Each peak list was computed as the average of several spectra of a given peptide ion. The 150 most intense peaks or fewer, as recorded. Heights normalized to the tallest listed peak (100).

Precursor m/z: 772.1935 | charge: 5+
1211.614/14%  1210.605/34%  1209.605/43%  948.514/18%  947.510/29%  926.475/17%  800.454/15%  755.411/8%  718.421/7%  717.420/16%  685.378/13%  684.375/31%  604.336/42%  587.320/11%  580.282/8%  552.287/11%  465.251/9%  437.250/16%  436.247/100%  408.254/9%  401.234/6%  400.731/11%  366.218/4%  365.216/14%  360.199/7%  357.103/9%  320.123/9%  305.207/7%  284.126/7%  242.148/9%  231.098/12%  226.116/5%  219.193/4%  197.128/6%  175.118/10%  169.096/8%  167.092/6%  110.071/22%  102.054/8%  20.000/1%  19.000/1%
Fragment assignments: 102.054 [imm(E)] | 110.071 [imm(H)] | 169.096 [internal PA] | 175.118 [y1] | 226.116 [internal APG] | 231.098 [internal TE] | 242.148 [internal LQ] | 305.207 [intact tag] | 320.123 [internal FGD] | 360.199 [y3] | 408.254 [a1] | 436.247 [b1] | 437.250 [b1 iso1] | 587.320 [y6] | 604.336 [b3] | 684.375 [y7] | 685.378 [y7 iso1] | 717.420 [b4] | 718.421 [b4 iso1] | 755.411 [y8] | 800.454 [b5-H2O] | 926.475 [y10] | 947.510 [b6] | 948.514 [b6 iso1] | 1209.605 [y12] | 1210.605 [y12 iso1] | 1211.614 [y12 iso2]
Call: (+304.21)-MPALTEIFGDDSVLQFGGGTLGHPWGNAPGAVANR (0.90)
Modified residues: an iTRAQ 8-plex tag on the N-terminus; Theoretical neutral mass: 3855.9309 Da; Share of listed intensity explained: 85%; Protein match: Ribulose bisphosphate carboxylase large chain (rbcL, O03042); Position in protein: 387-421; Protein's organism: Arabidopsis thaliana; Order taken from the database: P2-A3, T5-E6, I7-H23, P24-W25, G26-N27, G30-V32, A33-N34

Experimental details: Sample from Arabidopsis thaliana. Precursor fragmentation: HCD.